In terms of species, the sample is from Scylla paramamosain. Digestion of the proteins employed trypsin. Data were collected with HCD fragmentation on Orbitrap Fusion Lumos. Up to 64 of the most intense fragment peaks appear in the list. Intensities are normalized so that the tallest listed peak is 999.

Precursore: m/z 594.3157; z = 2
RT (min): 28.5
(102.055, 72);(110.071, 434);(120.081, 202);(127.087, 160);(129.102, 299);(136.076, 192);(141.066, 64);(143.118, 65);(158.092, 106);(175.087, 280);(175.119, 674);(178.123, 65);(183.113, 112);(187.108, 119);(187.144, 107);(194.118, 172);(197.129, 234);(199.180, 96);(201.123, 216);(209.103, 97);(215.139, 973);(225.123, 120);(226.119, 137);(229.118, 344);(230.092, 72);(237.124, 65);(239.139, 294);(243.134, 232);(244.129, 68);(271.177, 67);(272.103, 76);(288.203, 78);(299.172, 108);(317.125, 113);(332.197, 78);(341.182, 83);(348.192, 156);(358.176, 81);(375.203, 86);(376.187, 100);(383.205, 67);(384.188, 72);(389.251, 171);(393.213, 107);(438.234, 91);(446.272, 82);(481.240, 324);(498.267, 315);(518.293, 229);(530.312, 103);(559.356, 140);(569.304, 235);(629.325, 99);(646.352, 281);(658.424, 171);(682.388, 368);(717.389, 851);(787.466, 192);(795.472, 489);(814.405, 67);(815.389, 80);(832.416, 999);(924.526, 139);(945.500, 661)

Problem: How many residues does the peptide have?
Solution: Length: 10 residues.

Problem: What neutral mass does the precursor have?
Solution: 1186.617 Da, calculated as (m/z − 1.00728) × 2.

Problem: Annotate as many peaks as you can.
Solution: 175.119 = y1 +R, 288.203 = y2 +I, 389.251 = y3 +T, 518.293 = y4 +E, 646.352 = y5 +Q, 717.389 = y6 +A, 832.416 = y7 +D, 945.500 = y8 +L, 243.134 = b2 +EL, 158.092 = y1-NH3, 271.177 = y2-NH3, 629.325 = y5-NH3, 814.405 = y7-H2O, 815.389 = y7-NH3, 225.123 = b2-H2O, 102.055 = a1, 215.139 = a2, 201.123 = int. LD-CO, 229.118 = int. LD

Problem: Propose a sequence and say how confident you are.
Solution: ELLDAQETIR
How sure: near certain

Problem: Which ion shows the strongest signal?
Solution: At m/z 832.416: y7, corresponding to the last 7 residues (DAQETIR), charge 1+.